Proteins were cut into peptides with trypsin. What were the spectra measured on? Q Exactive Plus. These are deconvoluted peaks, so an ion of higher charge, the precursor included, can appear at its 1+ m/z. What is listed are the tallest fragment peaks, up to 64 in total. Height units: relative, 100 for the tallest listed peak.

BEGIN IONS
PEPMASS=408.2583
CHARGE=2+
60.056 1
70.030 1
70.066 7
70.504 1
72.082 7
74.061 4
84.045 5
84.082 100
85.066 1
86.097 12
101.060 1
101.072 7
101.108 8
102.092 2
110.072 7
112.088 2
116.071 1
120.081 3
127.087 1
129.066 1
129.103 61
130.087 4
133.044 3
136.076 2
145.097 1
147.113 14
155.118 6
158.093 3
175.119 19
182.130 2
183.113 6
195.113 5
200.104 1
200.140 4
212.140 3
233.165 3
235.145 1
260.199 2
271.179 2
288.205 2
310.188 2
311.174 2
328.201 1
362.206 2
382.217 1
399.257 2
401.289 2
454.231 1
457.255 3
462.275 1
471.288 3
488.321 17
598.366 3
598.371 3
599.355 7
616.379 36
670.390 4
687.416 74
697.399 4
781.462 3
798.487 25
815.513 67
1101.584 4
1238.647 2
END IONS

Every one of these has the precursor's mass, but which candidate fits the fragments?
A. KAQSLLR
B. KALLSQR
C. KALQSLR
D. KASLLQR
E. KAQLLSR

Option A. Ion matches (b and y): 8 for A, 4 for B, 5 for C, 4 for D and 6 for E.

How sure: confident, 99%
Annotated peaks: {"imm Q-NH3": 84.045, "imm K-NH3": 84.082, "imm L/I": 86.097, "imm Q": 101.072, "a1": 101.108, "imm R-NH3": 112.088, "y1-NH3": 158.093, "y1": 175.119, "b2-H2O": 182.130, "b2-NH3": 183.113, "b2": 200.140, "y2-NH3": 271.179, "y2": 288.205, "b3-H2O": 310.188, "b3-NH3": 311.174, "b3": 328.201, "prec-H2O++": 399.257, "y3": 401.289, "y4": 488.321, "y5-H2O": 598.366, "y5-NH3": 599.355, "y5": 616.379, "y6-NH3": 670.390, "y6": 687.416, "prec": 815.513}